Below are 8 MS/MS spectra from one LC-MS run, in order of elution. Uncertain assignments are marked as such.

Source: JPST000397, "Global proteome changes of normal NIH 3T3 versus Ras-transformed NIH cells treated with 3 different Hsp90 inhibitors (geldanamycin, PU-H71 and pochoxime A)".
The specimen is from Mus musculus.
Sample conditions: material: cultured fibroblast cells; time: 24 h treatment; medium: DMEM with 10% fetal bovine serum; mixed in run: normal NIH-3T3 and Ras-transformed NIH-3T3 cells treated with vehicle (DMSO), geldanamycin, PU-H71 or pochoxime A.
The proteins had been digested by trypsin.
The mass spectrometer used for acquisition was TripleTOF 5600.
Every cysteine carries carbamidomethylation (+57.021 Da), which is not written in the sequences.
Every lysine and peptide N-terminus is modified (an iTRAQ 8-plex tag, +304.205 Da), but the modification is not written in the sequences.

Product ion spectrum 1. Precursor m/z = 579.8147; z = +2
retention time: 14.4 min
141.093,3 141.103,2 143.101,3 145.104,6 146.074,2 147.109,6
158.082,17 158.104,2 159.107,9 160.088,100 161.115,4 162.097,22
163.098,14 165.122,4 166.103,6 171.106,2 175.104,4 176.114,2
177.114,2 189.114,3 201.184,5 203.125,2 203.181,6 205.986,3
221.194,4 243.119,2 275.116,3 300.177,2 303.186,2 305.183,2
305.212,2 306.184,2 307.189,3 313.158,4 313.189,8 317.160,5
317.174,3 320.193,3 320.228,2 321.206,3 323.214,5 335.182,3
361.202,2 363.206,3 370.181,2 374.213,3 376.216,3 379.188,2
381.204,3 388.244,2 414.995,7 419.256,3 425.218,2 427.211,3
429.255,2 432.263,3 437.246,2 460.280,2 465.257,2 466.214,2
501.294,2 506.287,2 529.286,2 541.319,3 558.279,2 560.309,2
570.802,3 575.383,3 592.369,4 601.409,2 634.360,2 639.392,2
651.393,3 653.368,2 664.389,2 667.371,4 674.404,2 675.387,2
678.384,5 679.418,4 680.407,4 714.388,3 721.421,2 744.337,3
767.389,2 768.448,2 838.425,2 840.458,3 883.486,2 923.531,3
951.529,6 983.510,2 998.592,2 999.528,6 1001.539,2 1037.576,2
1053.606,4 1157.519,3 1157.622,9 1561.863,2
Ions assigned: none made
Proposed peptide: unknown

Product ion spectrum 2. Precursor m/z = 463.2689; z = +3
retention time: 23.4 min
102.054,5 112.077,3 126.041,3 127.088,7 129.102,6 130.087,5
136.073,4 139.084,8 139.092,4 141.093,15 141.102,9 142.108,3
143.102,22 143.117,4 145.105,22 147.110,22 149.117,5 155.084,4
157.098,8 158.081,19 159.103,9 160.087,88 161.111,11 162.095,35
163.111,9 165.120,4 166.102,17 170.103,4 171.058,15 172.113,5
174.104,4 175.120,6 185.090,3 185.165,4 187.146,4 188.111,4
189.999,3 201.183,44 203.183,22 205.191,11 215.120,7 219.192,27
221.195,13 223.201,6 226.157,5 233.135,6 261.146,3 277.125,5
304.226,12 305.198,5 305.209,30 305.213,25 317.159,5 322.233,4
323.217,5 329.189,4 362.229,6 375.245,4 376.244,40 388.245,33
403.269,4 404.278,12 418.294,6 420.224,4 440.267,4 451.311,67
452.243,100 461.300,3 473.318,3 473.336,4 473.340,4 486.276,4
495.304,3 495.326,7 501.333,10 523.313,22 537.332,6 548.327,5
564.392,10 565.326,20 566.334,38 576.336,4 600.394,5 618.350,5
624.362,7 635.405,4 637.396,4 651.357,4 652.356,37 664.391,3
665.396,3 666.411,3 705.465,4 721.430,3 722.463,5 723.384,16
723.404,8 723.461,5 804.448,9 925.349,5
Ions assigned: immonium E 102.05; y1^2 226.16; intact tag 305.21; b1 376.24; y1 451.31; a2 495.33; b2 523.31; y2-H2O 548.33; y2 566.33; a3 624.36; b3 652.36; y3 665.40; b4 723.40; b5-H2O 804.45
Proposed peptide: AFEAVDK, 0.85; or other, 0.15
Theoretical neutral mass: 1386.7968 Da | Protein's organism: Mus musculus

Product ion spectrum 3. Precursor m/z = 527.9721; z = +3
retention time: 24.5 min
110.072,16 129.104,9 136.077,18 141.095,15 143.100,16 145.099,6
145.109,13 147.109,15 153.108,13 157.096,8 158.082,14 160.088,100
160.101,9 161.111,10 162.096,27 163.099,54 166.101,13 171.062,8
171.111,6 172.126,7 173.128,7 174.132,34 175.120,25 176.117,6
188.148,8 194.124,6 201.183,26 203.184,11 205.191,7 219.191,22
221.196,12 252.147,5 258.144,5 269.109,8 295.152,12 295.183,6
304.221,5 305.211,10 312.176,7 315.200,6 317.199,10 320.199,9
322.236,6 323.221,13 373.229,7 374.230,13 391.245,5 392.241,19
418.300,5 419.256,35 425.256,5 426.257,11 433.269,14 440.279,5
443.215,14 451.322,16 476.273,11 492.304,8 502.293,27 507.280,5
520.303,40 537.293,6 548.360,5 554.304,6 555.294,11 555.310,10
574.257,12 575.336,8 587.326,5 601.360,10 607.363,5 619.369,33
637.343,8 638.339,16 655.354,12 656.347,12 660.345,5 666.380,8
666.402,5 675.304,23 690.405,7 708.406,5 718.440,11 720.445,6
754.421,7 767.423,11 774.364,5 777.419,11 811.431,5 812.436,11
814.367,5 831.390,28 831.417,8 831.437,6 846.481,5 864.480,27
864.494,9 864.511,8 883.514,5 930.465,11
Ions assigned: none made
Proposed peptide: no confident match

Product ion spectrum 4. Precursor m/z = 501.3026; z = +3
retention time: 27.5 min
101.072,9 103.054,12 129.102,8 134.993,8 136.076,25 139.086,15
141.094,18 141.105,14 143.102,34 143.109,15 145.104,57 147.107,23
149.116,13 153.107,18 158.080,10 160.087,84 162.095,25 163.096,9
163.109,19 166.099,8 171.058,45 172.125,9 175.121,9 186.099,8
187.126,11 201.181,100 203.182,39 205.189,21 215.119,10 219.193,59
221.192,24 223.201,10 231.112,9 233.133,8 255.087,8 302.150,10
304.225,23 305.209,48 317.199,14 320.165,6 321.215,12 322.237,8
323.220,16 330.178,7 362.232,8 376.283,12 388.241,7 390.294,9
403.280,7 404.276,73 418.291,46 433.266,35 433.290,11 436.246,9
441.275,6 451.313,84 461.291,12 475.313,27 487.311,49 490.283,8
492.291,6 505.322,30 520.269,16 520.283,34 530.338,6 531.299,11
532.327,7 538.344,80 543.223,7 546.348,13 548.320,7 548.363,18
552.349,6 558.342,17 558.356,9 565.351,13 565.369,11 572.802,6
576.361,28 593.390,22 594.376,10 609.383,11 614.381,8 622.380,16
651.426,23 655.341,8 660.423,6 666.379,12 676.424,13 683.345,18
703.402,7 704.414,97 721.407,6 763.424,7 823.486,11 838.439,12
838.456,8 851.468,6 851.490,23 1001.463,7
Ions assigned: intact tag 305.21; a1 376.28; b1 404.28; y1 451.31; b2-H2O 487.31; b2 505.32; y2 538.34; a3 548.36; b3-H2O 558.36; b3 576.36; y3 651.43; a4 676.42; b4 704.41; a5 823.49; b5 851.49
Proposed peptide: VTAQFISK, 0.90
Theoretical neutral mass: 1500.9125 Da | Protein's organism: Mus musculus

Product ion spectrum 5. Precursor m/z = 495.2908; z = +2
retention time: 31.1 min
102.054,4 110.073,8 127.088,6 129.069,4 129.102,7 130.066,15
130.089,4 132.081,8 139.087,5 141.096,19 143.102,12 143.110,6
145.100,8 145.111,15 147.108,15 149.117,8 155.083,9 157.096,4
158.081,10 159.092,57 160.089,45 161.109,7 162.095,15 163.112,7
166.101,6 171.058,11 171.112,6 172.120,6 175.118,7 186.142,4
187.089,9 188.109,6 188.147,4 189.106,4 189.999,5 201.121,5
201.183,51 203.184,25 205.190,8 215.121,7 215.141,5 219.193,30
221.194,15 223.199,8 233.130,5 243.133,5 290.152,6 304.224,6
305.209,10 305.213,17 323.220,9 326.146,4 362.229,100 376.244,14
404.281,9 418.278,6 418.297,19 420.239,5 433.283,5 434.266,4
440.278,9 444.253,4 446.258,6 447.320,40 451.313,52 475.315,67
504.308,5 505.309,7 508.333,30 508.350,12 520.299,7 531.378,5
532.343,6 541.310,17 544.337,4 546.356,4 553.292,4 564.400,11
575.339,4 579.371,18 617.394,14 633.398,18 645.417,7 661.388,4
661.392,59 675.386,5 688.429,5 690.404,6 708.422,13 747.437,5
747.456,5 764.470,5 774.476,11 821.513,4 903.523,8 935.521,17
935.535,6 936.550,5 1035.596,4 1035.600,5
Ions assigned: none made
Proposed peptide: not identified

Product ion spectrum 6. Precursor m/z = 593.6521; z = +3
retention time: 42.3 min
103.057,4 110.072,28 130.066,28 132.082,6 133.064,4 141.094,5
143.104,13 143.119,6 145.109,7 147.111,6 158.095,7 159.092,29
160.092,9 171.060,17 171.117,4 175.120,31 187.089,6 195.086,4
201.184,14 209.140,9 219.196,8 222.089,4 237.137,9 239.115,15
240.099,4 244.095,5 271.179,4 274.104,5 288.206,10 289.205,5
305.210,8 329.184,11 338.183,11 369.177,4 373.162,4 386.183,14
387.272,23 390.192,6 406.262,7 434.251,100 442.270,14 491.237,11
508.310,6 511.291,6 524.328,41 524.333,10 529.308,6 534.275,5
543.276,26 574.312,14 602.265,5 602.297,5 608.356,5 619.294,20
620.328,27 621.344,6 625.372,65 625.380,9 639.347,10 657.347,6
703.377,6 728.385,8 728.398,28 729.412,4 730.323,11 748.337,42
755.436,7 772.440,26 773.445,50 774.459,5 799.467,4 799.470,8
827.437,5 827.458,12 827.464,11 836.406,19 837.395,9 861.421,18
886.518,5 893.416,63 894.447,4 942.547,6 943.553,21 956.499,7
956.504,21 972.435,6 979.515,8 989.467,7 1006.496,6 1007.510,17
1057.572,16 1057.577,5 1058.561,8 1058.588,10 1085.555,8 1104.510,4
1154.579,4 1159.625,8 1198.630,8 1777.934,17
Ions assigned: none made
Proposed peptide: no peptide assigned
Some peaks fit a peptide that may have been co-isolated: EWTDGLFTHVLR (3+), giving y1 175.12; y3 387.27; y4 524.33; y5 625.38; b4 836.41; y8 942.55; y9 1057.58

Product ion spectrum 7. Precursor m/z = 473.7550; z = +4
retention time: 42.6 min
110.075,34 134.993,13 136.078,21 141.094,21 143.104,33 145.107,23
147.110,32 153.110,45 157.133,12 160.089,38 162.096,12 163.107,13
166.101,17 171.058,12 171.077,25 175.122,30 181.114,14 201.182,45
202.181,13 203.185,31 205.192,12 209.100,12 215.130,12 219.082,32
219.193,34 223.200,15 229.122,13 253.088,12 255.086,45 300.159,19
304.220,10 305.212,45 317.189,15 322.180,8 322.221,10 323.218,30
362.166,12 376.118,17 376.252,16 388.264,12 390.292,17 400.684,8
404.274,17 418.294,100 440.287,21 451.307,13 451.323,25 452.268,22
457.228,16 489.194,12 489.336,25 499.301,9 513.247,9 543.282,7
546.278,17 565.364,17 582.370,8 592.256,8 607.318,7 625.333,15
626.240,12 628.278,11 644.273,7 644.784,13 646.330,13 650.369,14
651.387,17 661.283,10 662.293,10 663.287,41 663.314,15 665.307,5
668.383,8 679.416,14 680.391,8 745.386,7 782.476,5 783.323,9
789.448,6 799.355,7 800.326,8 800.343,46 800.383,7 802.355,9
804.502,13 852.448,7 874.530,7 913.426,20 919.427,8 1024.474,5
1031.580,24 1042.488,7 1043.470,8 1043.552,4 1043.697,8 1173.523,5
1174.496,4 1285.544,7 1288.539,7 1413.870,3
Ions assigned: none made
Proposed peptide: no peptide assigned

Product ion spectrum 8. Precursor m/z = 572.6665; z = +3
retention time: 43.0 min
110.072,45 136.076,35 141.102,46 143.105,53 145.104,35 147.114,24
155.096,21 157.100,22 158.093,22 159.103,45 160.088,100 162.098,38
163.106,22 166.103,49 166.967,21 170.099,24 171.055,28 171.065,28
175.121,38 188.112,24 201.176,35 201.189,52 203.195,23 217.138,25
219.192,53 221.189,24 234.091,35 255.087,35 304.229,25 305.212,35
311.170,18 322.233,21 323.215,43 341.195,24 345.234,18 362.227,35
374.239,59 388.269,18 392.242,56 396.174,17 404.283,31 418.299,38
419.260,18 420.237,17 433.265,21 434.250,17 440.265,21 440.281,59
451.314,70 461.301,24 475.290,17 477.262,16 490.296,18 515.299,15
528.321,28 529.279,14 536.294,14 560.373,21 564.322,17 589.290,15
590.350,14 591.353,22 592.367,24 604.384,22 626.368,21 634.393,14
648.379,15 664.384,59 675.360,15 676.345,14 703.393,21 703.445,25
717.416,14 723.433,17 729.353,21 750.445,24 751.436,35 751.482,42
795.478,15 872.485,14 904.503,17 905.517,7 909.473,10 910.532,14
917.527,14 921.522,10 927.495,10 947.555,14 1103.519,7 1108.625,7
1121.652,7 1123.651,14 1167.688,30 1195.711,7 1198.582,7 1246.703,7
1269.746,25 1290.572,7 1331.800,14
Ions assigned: none made
Proposed peptide: no confident match